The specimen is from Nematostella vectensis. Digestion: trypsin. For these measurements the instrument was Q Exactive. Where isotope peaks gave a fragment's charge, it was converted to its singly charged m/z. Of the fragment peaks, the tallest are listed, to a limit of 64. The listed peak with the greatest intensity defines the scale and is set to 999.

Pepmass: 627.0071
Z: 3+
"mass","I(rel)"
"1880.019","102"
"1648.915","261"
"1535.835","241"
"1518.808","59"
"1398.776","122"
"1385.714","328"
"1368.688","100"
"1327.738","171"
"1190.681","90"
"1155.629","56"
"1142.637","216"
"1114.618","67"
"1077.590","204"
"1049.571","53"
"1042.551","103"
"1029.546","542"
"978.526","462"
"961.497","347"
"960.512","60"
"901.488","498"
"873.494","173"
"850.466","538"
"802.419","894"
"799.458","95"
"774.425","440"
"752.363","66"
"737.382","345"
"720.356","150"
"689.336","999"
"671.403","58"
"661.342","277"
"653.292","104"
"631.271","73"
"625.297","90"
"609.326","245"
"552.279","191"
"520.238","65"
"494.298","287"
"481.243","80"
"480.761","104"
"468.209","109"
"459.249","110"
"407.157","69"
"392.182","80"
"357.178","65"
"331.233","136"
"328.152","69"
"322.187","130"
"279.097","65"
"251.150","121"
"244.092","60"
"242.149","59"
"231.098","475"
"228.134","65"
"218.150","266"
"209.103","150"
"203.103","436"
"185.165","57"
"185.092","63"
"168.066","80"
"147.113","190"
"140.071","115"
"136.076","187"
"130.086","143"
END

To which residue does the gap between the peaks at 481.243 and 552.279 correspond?
The spacing of 71.036 matches alanine (A), whose residue mass is 71.037.

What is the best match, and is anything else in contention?
TEIHAHLVQLQDYLAK
Assignment confidence: very strong

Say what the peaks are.
130.09  y1-NH3
136.08  immonium Y
147.11  y1
203.10  a2
209.10  int HA
218.15  y2
228.13  int VQ
231.10  b2
242.15  int QL
244.09  int QD
251.15  int IH
279.10  int DY
322.19  int IHA
331.23  y3
357.18  int LQD
392.18  int DYL
407.16  int QDY
459.25  int IHAH
480.76  y8-H2O++
481.24  b4
494.30  y4
520.24  int LQDY
552.28  b5
609.33  y5
661.34  a6
689.34  b6
720.36  y6-NH3
737.38  y6
774.43  a7
802.42  b7
850.47  y7
873.49  a8
901.49  b8
960.51  y8-H2O
961.50  y8-NH3
978.53  y8
1029.55  b9
1077.59  y9
1142.64  b10
1190.68  y10
1327.74  y11
1368.69  b12-NH3
1385.71  b12
1398.78  y12
1518.81  y13-NH3
1535.84  y13
1648.92  y14